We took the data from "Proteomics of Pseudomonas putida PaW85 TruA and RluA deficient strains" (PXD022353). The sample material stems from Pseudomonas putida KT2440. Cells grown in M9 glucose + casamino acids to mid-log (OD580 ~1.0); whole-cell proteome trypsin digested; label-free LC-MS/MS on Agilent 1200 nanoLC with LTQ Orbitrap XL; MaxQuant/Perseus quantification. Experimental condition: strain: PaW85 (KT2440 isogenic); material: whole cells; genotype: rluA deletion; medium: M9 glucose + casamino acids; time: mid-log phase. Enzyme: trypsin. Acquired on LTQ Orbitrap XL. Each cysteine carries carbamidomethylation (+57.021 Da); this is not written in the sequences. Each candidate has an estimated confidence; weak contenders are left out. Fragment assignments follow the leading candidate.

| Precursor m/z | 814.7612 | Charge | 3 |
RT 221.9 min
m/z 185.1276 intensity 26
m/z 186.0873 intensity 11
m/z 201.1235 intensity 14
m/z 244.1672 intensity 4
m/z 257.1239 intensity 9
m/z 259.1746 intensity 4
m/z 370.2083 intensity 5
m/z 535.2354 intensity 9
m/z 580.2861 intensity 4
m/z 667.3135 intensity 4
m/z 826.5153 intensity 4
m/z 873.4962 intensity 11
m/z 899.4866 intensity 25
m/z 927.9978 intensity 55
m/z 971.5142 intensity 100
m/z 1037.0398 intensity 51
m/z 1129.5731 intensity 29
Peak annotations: 899.4866: y18^2, 927.9978: y19^2 +G, 971.5142: y20^2 +S, 1037.0398: y21^2 +M, 1129.5731: y23^2 +GQ, 185.1276: b2 +LA, 370.2083: b4 +GQ, 186.0873: internal GQ, 257.1239: internal AGQ
Candidate: LAGQMSGPELLDRLEGLAGSTAAGK
Match probability: 60%
Measured neutral mass: 2441.262 Da